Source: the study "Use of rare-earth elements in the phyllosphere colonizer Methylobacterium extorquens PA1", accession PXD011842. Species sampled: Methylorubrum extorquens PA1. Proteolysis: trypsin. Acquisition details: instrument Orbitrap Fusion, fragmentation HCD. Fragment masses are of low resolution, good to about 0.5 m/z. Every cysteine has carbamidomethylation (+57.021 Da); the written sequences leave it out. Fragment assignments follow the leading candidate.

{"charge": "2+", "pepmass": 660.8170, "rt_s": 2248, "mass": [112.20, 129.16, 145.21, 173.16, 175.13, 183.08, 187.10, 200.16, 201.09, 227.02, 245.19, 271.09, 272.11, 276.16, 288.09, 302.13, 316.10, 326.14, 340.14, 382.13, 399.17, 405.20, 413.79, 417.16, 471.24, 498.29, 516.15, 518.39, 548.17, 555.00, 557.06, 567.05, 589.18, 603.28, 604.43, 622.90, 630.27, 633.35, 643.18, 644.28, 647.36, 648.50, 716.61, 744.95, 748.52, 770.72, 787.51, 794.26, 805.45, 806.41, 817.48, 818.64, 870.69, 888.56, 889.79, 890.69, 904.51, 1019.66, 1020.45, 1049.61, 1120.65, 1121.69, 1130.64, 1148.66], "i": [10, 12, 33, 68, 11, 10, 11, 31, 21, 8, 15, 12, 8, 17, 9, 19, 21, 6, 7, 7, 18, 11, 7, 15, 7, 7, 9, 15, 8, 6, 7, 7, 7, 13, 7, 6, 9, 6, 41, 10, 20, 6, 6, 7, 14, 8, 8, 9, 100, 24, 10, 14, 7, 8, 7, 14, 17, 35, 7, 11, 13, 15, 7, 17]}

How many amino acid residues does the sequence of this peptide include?
Residue count: 12.

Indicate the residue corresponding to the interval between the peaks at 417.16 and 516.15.
Here the gap is 98.99, a match for valine (V) with its residue mass of 99.07.

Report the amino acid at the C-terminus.
R = arginine.

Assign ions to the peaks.
y1: 175.13
y2: 276.16
y3: 405.20
y4: 518.39
y5: 647.36
y6: 748.52
y7: 805.45
y8: 904.51
y9: 1019.66
y10: 1148.66
b2: 173.16
b3: 302.13
b4: 417.16
b5: 516.15
y5-NH3: 630.27
y7-H2O: 787.51
y10-H2O: 1130.64
b4-H2O: 399.17
b5-H2O: 498.29
a2: 145.21
y5 M+1: 648.50
y7 M+1: 806.41

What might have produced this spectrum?
#1 TAEDVGTELETR (confident, 99%)

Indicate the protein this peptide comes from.
Apolipoprotein A1/A4/E (TK0001_0848, A0A2N9AJV8), residues 1017 to 1028.